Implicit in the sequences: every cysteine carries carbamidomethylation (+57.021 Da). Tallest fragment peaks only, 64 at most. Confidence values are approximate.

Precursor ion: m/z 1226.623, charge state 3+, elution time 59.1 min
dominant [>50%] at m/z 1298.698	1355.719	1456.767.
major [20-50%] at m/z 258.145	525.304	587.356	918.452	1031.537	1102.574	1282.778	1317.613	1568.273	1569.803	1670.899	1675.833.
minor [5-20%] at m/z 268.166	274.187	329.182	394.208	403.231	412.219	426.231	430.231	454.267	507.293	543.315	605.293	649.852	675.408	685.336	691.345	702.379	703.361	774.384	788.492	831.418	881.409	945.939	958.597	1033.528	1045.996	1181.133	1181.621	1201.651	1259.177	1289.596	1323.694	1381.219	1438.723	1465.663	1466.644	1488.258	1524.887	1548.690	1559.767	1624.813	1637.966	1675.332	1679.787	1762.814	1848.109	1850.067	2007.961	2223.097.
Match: TGVATLCVDDERPPYSFVTLTGPVALSEDLAEVR
Match probability: 99%
Modified residues: only the fixed ones
Molecular formula: C161H257N41O55S
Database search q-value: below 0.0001
Source protein: Pyridoxamine 5'-phosphate oxidase N-terminal domain-containing protein (FRAAL3751, Q0RJB8)
Organism: Frankia alni
Order not shown by the fragments: T1-V3, P13-S16, F17-V18, T19-L20, L30-A31, V33-R34
Annotated peaks:
- 258.145: b3
- 268.166: int PVA
- 274.187: y2
- 329.182: b4
- 403.231: y3
- 412.219: b5-H2O
- 430.231: b5
- 525.304: b6-H2O
- 543.315: b6
- 587.356: y5
- 649.852: y12++
- 685.336: b7-H2O
- 691.345: int PPYSFV
- 702.379: y6
- 831.418: y7
- 881.409: b16++
- 918.452: y8
- 945.939: b17-H2O++
- 1031.537: y9
- 1045.996: b19-H2O++
- 1102.574: y10
- 1181.133: y22++
- 1201.651: y11
- 1259.177: y23++
- 1298.698: y12
- 1317.613: b12
- 1323.694: y24++
- 1355.719: y13
- 1381.219: y25++
- 1438.723: y26++
- 1456.767: y14
- 1488.258: y27++
- 1559.767: y28-NH3++
- 1568.273: y28++
- 1624.813: y29++
- 1670.899: y16
- 1675.332: y30++
- 1675.833: y30++ M+1
- 2007.961: b18
Likely interfering peptide: GALFDTPIINQPQVGILGTGIVTK, charge 2, m/z 1226.70; its peaks: b6 605.293, y7 675.408, y8 788.492, y10 958.597, y13 1282.778, y15 1524.887, y16 1637.966, y18 1848.109

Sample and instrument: Taxonomy: Frankia alni ACN14a. Recorded for this sample: strain: ACN14a. Digestion was done with trypsin. Mass spectrometer: Q Exactive.